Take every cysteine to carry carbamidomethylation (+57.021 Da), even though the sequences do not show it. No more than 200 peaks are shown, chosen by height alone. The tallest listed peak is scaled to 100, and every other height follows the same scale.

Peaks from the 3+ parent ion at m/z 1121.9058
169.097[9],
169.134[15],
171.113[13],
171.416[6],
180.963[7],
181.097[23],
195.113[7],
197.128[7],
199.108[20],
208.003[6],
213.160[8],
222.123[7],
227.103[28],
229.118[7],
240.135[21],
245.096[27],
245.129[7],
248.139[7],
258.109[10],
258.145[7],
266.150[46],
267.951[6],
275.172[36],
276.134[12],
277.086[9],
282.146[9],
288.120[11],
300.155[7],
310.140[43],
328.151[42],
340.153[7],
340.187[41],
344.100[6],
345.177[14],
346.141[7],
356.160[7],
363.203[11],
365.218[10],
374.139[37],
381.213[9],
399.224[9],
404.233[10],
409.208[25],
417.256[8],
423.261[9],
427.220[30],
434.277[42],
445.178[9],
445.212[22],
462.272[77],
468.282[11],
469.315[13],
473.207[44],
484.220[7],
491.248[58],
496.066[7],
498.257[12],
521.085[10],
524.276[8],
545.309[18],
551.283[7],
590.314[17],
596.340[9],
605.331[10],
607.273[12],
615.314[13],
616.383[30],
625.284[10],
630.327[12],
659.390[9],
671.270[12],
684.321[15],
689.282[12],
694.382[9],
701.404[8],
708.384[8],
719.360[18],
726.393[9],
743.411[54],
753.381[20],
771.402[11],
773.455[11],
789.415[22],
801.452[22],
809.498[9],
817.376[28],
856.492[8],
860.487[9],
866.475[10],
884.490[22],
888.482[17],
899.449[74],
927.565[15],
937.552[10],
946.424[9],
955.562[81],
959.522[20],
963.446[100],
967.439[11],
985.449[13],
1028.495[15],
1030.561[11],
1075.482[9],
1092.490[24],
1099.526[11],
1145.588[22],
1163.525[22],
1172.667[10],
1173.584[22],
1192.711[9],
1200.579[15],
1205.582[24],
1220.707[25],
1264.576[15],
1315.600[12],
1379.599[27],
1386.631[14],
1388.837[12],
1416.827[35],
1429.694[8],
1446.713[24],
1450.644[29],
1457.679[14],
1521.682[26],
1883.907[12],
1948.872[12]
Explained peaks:
  275.172 y2
  491.248 y4
  590.314 y5
  719.360 y6
  963.446 y8
  1092.490 y9
  1163.525 y10
  1264.576 y11
  1379.599 y12
  1450.644 y13
  1521.682 y14
  213.160 b2
  469.315 b4
  616.383 b5
  955.562 b8
  1220.707 b11
  659.390 b12++
  1416.827 b13
  258.145 y2-NH3
  899.449 y8-CH4SO
  946.424 y8-NH3
  1028.495 y9-CH4SO
  1099.526 y10-CH4SO
  1200.579 y11-CH4SO
  1315.600 y12-CH4SO
  1457.679 y14-CH4SO
  937.552 b8-H2O
  927.565 a8
  1192.711 a11
  1388.837 a13
  258.109 int. AAD
  266.150 int. PPA
  282.146 int. EVA-H2O
  288.120 int. ADT
  300.155 int. EVA
  310.140 int. PTE-H2O
  328.151 int. PTE
  340.187 int. PEL
  345.177 int. SEK
  363.203 int. PPAP
  365.218 int. PAPV
  374.139 int. EPM[Oxidation]
  404.233 int. KQF
  427.220 int. VPTE
  445.178 int. AEPM[Oxidation]
  462.272 int. PPAPV
  473.207 int. PM[Oxidation]EV
  498.257 int. PTEVA
  524.276 int. PVPTE
  605.331 int. PELPPA
  689.282 int. PM[Oxidation]EVSE
Likeliest peptide: VIKQFPELPPAPVPTEVAADTAEPM[Oxidation]EVSEKQ [very strong, 99%]
Elemental formula: C150H239N35O50S
Mass error: -0.0 ppm
Explained intensity: 55%
Bond coverage: 18 of 30
Protein's organism: Caenorhabditis elegans
Specificity: one end was not made by the enzyme
Stretches of unproven order: V1-I2, K3-Q4, P6-L8, P9-A11, P14-V17, P24-M25, S28-E29, K30-Q31

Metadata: Origin (species): Caenorhabditis elegans. Sample conditions: strain: syp-4::ha(ie29); gfp::cosa-1(meIs8); genotype: HA-tagged SYP-4, GFP-tagged COSA-1; material: meiotic nuclei from germline; time: young adult (48 hours after L1); medium: peptone-enriched nematode growth medium with E. coli OP50; treatment: bait: anti-HA antibody (SYP-4::HA); extract: anti-HA immunoprecipitation, in-gel digestion. The peptides come from proteins digested with chymotrypsin.